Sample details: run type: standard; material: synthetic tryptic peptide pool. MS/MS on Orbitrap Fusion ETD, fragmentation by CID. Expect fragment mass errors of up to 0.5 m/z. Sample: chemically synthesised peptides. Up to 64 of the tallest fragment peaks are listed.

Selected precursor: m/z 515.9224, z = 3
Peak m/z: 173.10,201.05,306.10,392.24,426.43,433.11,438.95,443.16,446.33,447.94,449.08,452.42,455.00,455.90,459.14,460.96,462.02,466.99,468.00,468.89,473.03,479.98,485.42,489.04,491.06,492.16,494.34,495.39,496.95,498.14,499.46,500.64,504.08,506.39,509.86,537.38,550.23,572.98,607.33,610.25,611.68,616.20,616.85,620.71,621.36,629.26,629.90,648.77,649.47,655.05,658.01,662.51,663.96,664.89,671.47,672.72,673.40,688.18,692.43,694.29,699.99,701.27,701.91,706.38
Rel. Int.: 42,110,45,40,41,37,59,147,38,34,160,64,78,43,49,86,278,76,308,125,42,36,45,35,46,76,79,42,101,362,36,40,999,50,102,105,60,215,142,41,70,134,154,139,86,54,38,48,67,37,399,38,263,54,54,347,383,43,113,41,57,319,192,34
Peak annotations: y3 at 306.10, y4 at 443.16, y9++ at 537.38, y10++ at 572.98, y12++ at 658.01, y13++ at 701.27, y13+++ at 468.00, y14+++ at 496.95, b7 at 610.25, y13-H2O++ at 692.43
Matches:
1. GSSGLAHHRLSHTGE (99%)
Modified residues: none | Chemical formula: C63H100N24O22 | Calculated mass: 1544.7444 Da | Error: +0.6 ppm | Matched intensity: 23% | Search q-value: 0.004 | Precursor neutral mass: 1544.745 Da